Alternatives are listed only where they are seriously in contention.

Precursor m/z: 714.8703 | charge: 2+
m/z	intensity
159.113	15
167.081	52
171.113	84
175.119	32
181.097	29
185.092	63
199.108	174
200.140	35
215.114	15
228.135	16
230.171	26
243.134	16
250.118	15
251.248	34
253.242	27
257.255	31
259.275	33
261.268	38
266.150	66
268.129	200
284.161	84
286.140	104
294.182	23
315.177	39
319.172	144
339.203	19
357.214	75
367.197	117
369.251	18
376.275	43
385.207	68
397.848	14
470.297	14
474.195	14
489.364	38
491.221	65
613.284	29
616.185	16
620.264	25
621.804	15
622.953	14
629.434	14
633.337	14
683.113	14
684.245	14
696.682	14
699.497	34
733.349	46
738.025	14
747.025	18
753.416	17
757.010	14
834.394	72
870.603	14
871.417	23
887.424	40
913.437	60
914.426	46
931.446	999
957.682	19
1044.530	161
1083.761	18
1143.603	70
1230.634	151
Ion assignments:
- y1, 175.119
- y3, 319.172
- y5, 491.221
- y6, 620.264
- y7, 733.349
- y8, 834.394
- y9, 931.446
- y10, 1044.530
- y11, 1143.603
- y12, 1230.634
- b2, 199.108
- b3, 286.140
- b4, 385.207
- y2-NH3, 215.114
- y5-NH3, 474.195
- y9-H2O, 913.437
- y9-NH3, 914.426
- b2-H2O, 181.097
- b3-H2O, 268.129
- b4-H2O, 367.197
- a2, 171.113
- a4, 357.214
- internal PS-H2O, 167.081
- internal PS, 185.092
- internal LE, 243.134
- internal PSV-H2O, 266.150
- internal PSV, 284.161
- internal PTLEGD, 613.284
Suggested sequence: TPSVIPTLEGDSGR
Match confidence: high, 99%
Modifications: none
Elemental formula: C60H101N17O23
Precursor error: +0.3 ppm
Share of listed intensity explained: 79%
Cleavages seen: 10 of 13
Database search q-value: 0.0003
Stretches of unproven order: T1-P2, G10-D11, S12-G13

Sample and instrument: Taxon: Mytilus galloprovincialis. The sample: run type: fraction series; material: gills; mixed conditions: control, solvent control (acetone) and TDCPP 10 µg/L at 7 and 28 days; extract: high pH reversed-phase peptide fraction; fraction: fraction 1. Proteolysis was carried out with trypsin. Instrument | LTQ Orbitrap Elite.